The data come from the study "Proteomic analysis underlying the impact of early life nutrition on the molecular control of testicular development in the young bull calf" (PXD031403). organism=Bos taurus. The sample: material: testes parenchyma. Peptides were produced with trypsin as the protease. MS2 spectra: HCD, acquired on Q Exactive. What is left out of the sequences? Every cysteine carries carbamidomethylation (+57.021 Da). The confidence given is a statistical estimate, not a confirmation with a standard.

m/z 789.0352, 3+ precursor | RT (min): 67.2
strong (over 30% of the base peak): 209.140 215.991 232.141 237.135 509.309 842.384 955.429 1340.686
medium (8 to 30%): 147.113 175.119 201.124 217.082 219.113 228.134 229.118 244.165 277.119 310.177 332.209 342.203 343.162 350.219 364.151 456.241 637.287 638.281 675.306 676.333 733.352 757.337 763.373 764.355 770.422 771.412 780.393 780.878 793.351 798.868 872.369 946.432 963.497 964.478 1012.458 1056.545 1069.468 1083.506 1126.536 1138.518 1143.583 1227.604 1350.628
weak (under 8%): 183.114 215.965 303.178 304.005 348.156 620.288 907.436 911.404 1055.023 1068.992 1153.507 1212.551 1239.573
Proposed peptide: IDINPESPDHYLVDHCIDGR, probability 99%
PTMs: only the fixed ones; Formula: C101H153N29O35S; Theoretical neutral mass: 2364.0805 Da; Mass error: +1.4 ppm; Bond coverage: 10 of 19; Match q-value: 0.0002; Protein: Fatty acid synthase (FASN, Q71SP7); Location: 864-883; Precursor neutral mass: 2364.084 Da; Order not shown by the fragments: I1-D2, P5-E6, P8-V13, C16-D18
Peaks accounted for: 175.119 (y1); 201.124 (a2); 229.118 (b2); 232.141 (y2); 342.203 (b3); 343.162 (int DIN); 456.241 (b4); 620.288 (y5); 675.306 (y17^3); 757.337 (y6); 798.868 (y13^2); 842.384 (y14^2); 872.369 (y7); 946.432 (y16-H2O^2); 955.429 (y16^2); 1012.458 (y17^2); 1068.992 (y18^2)
Probably co-isolated: HVITYSLSPFEQR [z=2] - 237.135 (b2); 303.178 (y2); 350.219 (b3); 763.373 (y6); 963.497 (y8); 1227.604 (y10); 1340.686 (y11)